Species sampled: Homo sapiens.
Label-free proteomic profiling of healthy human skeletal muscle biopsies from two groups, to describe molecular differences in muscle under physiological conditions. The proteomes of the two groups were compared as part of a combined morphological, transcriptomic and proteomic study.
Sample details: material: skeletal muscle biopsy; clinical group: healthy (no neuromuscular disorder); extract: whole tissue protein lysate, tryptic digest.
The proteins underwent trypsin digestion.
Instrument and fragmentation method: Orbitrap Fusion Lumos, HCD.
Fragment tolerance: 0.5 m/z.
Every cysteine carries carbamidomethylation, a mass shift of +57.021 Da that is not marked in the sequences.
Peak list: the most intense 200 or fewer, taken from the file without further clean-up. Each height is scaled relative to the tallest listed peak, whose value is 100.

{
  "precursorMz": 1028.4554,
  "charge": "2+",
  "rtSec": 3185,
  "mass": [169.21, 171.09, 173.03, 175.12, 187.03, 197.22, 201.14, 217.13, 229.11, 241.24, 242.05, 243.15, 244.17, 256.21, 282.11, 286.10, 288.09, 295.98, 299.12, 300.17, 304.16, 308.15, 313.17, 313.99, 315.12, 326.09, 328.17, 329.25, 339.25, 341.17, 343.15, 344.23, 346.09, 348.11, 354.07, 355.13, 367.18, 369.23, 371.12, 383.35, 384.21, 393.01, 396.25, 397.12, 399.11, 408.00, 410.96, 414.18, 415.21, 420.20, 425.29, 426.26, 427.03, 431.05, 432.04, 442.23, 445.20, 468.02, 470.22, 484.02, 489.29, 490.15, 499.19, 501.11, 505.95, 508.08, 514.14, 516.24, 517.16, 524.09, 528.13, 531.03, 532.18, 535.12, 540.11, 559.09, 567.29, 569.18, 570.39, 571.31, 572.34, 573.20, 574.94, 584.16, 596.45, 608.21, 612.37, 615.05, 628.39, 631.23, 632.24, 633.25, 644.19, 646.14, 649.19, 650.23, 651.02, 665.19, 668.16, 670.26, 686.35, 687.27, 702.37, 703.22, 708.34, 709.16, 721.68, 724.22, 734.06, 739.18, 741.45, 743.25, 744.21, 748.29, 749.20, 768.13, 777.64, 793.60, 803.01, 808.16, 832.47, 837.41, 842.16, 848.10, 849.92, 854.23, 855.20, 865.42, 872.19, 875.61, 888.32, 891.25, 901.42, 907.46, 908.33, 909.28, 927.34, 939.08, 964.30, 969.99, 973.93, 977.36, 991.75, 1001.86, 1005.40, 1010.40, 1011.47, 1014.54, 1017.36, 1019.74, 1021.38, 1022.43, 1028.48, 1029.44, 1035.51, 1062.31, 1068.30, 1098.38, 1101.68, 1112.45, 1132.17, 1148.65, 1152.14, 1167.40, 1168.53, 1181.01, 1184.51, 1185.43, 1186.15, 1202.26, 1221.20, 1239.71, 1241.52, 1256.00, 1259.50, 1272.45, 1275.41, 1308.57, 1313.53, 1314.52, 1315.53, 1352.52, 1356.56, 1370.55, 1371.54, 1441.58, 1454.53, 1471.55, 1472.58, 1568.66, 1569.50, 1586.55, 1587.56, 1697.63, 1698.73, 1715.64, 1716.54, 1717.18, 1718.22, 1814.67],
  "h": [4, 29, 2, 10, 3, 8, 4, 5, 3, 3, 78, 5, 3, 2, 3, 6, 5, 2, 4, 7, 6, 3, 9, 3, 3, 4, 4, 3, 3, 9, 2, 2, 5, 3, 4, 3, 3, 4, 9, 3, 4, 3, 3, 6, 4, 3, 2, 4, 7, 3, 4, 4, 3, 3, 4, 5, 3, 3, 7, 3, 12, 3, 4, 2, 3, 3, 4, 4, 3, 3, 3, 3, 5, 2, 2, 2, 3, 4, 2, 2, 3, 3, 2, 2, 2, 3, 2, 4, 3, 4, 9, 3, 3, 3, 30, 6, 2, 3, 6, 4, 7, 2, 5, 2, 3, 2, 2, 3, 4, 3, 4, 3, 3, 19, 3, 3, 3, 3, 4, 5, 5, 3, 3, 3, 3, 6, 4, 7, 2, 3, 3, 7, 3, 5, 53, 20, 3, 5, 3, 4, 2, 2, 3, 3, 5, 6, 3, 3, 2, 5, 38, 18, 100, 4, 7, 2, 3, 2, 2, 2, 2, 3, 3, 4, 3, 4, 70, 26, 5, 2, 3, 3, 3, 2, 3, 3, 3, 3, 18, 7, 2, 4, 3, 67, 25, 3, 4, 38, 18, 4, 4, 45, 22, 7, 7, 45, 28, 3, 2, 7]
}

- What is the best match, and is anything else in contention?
  GLAVEDTGEYLCVCGQER
P(correct): 99%

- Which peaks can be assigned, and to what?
  y1	175.12
y2	304.16
y4	489.29
y5	649.19
y6	748.29
y7	908.33
y8	1021.38
y9	1184.51
y10	1313.53
y11	1370.55
y12	1471.55
y13	1586.55
y14	1715.64
y15	1814.67
b2	171.09
b3	242.05
b4	341.17
b5	470.22
b7	686.35
b8	743.25
b10	1035.51
b12	1308.57
y2-H2O	286.10
y3-H2O	414.18
y3-NH3	415.21
y5-H2O	631.23
y5-NH3	632.24
y7-NH3	891.25
y11-H2O	1352.52
y12-NH3	1454.53
y14-H2O	1697.63
b6-H2O	567.29
b10-H2O	1017.36
a4	313.17
a5	442.23
y4 iso1	490.15
y5-NH3 iso1	633.25
y5 iso1	650.23
b7 iso1	687.27
y6 iso1	749.20
y7 iso1	909.28
y8 iso1	1022.43
y9 iso1	1185.43
y10 iso1	1314.52
y11 iso1	1371.54
y12 iso1	1472.58
y13 iso1	1587.56
y14 iso1	1716.54